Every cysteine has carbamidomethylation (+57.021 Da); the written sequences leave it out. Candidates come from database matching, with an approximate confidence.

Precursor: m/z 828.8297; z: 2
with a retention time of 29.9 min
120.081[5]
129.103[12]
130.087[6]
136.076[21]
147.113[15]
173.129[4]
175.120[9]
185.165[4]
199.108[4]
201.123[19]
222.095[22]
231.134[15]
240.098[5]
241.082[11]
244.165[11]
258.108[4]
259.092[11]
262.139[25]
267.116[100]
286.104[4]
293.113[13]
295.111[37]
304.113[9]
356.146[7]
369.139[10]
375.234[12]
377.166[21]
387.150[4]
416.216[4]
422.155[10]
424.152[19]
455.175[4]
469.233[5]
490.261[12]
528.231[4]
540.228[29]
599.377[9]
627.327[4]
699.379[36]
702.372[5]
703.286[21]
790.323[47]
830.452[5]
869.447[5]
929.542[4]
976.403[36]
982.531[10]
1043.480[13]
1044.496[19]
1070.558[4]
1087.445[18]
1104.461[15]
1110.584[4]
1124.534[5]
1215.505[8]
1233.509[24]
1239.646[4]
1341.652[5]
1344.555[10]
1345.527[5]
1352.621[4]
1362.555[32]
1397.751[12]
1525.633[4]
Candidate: MYEEQWSYYDDK
Chance of being right: 0.99
Molecular formula: C75H97N15O26S
Precursor error: -0.1 ppm
Cleavages seen: 10 of 11
Protein match: Tight junction protein 1 (TJP1, Q07157)
Protein positions: 1086-1097
Precursor neutral mass: 1655.645 Da
Peak assignments:
120.081[5] [n/a]
129.103[12] [y1-H2O]
130.087[6] [y1-NH3]
136.076[21] [imm. Y]
147.113[15] [y1]
173.129[4] [n/a]
175.120[9] [n/a]
185.165[4] [n/a]
199.108[4] [n/a]
201.123[19] [n/a]
222.095[22] [n/a]
231.134[15] [n/a]
240.098[5] [internal EQ-H2O]
241.082[11] [internal EE-H2O]
244.165[11] [n/a]
258.108[4] [internal EQ]
259.092[11] [internal EE]
262.139[25] [y2]
267.116[100] [a2]
286.104[4] [n/a]
293.113[13] [internal YE]
295.111[37] [b2]
304.113[9] [n/a]
356.146[7] [n/a]
369.139[10] [n/a]
375.234[12] [n/a]
377.166[21] [y3]
387.150[4] [y6-NH3(2+)]
416.216[4] [n/a]
422.155[10] [internal YEE]
424.152[19] [b3]
455.175[4] [n/a]
469.233[5] [n/a]
490.261[12] [n/a]
528.231[4] [n/a]
540.228[29] [y4]
599.377[9] [n/a]
627.327[4] [n/a]
699.379[36] [n/a]
702.372[5] [n/a]
703.286[21] [y5]
790.323[47] [y6]
830.452[5] [n/a]
869.447[5] [n/a]
929.542[4] [n/a]
976.403[36] [y7]
982.531[10] [n/a]
1043.480[13] [n/a]
1044.496[19] [n/a]
1070.558[4] [n/a]
1087.445[18] [y8-NH3]
1104.461[15] [y8]
1110.584[4] [n/a]
1124.534[5] [n/a]
1215.505[8] [y9-H2O]
1233.509[24] [y9]
1239.646[4] [n/a]
1341.652[5] [n/a]
1344.555[10] [n/a]
1345.527[5] [y10-NH3]
1352.621[4] [n/a]
1362.555[32] [y10]
1397.751[12] [n/a]
1525.633[4] [n/a]

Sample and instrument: Sample: Homo sapiens. Experimental condition: run type: fraction series; strain: Hep3B; material: cells; health: hepatocellular carcinoma; method: Q Exactive, data-dependent LC-MS/MS; fraction: fraction 20. Fragmentation | HCD.